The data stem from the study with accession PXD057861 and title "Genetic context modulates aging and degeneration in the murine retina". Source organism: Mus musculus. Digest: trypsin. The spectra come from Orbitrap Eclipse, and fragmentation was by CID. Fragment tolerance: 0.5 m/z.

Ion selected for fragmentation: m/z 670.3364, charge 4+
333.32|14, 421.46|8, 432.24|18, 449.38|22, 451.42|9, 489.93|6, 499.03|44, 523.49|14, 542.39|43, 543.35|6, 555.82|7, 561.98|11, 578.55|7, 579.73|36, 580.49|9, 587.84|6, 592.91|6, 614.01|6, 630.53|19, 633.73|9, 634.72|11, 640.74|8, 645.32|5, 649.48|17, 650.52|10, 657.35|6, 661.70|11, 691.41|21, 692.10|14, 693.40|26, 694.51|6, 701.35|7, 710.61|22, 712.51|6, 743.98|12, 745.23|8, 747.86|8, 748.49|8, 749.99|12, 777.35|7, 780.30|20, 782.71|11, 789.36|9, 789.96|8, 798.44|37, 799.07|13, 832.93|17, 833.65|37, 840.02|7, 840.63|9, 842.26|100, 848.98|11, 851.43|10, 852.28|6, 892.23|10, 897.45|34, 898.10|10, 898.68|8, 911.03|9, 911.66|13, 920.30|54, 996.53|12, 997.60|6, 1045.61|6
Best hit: (tmtpro)-LC(cam)DFGVSGQLIDSMANSFVGTR (confidence 0.99)
Calculated mass: 2677.3165 Da
Mass error: +0.0 ppm
Explained intensity: 44%
Bond coverage: 12 of 21
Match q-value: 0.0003
Measured neutral mass: 2677.316 Da
Annotated peaks: {"y3": 333.32, "y4": 432.24, "b7^2+": 542.39, "y11^2+": 592.91, "y12^2+": 649.48, "b3": 693.40, "b3 13C": 694.51, "b11^2+": 747.86, "y7": 780.30, "y15^2+": 798.44, "b13-H2O^2+": 840.02, "y16^2+": 842.26, "b13^2+": 848.98, "y8": 851.43, "y8 13C": 852.28, "b5": 897.45, "y18^2+": 920.30, "b6": 996.53, "b6 13C": 997.60}